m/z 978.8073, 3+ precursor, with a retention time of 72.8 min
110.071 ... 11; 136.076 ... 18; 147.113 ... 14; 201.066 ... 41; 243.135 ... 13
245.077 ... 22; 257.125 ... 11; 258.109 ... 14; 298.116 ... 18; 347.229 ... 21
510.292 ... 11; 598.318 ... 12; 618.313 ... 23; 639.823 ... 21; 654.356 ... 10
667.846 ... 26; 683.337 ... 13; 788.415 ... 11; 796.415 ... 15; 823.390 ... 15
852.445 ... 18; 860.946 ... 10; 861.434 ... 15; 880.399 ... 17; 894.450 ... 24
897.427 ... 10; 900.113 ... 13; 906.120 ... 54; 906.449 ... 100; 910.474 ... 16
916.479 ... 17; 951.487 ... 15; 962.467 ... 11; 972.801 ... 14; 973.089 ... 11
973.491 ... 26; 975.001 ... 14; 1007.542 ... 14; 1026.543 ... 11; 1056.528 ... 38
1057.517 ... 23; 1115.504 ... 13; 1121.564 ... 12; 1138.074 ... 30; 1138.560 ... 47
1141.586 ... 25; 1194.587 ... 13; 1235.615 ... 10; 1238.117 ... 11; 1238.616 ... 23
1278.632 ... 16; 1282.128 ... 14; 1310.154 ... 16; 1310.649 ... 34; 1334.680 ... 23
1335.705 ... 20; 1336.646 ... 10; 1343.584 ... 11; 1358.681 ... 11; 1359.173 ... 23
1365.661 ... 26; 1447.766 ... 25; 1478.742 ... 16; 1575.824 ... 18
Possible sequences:
  W[Dioxidation]PGSSLYYEVEILSHDSTSQLYTVK - 90%
Mods: dioxidation on W1
Formula: C133H196N30O45
Monoisotopic mass: 2933.3971 Da
Precursor error: +1.0 ppm
Intensity explained: 54%
Bond coverage: 18 of 24
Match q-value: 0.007
Protein's organism: Homo sapiens
Neutral mass: 2933.400 Da
Order not fixed by the main ion series: G3-S4, S17-L21, T23-V24
Assigned peaks:
ion	m/z
y1+	147.113
y3+	347.229
y4+	510.292
y9+	1026.543
y10+	1141.586
y11+	1278.632
y11++	639.823
y12+	1365.661
y12++	683.337
y13+	1478.742
y14++	796.415
y15++	860.946
y16++	910.474
y17++	975.001
y18++	1056.528
y19++	1138.074
y20++	1194.587
y21++	1238.117
y23++	1310.154
y24++	1358.681
y24+++	906.120
b11+	1343.584
b15++	897.427
y15-NH3++	852.445
b2-H2O+	298.116
prec-H2O+++	972.801
immonium H	110.071
immonium Y	136.076
y24+++ isotope	906.449
y21++ isotope	1238.616
y23++ isotope	1310.649
y24++ isotope	1359.173

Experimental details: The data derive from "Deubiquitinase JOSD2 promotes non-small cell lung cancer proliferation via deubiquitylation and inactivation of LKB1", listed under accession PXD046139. Species sampled: Homo sapiens. Experimental condition: material: cell lysate affinity pull-down. Digestion was done with trypsin. Instrument: Q Exactive Plus; fragmentation: HCD.